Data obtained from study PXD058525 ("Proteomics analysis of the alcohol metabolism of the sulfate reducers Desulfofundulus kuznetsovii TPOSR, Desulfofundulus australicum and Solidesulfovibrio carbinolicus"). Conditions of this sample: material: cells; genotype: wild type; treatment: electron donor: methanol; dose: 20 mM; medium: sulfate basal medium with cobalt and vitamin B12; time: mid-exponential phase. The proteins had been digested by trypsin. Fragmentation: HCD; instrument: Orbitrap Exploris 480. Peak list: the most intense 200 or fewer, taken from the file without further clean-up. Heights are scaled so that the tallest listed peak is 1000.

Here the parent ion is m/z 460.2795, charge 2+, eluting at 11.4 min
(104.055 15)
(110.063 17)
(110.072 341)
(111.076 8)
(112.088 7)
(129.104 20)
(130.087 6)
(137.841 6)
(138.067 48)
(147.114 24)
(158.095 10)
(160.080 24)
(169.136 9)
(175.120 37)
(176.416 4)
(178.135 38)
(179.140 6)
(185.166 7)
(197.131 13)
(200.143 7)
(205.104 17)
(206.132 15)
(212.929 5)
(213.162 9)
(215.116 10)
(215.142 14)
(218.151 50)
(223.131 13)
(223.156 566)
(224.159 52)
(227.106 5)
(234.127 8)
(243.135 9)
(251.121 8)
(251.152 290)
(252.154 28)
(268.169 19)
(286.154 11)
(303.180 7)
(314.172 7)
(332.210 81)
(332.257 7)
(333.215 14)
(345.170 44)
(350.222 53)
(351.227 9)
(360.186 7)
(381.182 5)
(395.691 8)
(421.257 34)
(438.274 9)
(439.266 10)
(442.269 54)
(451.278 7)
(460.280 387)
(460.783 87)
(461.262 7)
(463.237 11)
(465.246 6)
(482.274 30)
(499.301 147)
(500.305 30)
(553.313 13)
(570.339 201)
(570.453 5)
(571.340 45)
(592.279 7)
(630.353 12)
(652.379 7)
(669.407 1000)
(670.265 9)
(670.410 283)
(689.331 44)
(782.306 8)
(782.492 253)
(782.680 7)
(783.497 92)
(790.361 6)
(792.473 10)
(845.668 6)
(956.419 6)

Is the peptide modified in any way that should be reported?
No, there is none to report.

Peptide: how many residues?
9 residues in total.

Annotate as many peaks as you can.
[(175.120, "y1"), (303.180, "y3"), (499.301, "y5"), (570.339, "y6"), (669.407, "y7"), (782.492, "y8"), (251.152, "b2"), (350.222, "b3"), (421.257, "b4"), (158.095, "y1-NH3"), (215.116, "y2-NH3"), (286.154, "y3-NH3"), (482.274, "y5-NH3"), (553.313, "y6-NH3"), (652.379, "y7-NH3"), (332.210, "b3-H2O"), (223.156, "a2"), (451.278, "precursor-H2O²⁺"), (460.280, "precursor²⁺"), (169.136, "int PV-CO"), (185.166, "int IV-CO"), (197.131, "int PV"), (213.162, "int IV"), (268.169, "int VAP"), (110.072, "immonium H"), (112.088, "immonium R-NH3"), (111.076, "immonium H isotope"), (224.159, "a2 isotope"), (252.154, "b2 isotope"), (333.215, "b3-H2O isotope"), (351.227, "b3 isotope"), (460.783, "precursor²⁺ isotope"), (500.305, "y5 isotope"), (571.340, "y6 isotope"), (670.410, "y7 isotope"), (783.497, "y8 isotope")]

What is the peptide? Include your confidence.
{"HIVAPVAGR": 0.99}

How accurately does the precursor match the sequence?
Expected m/z 460.2772; deviation +4.9 ppm.

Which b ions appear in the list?
b2, b3 and b4.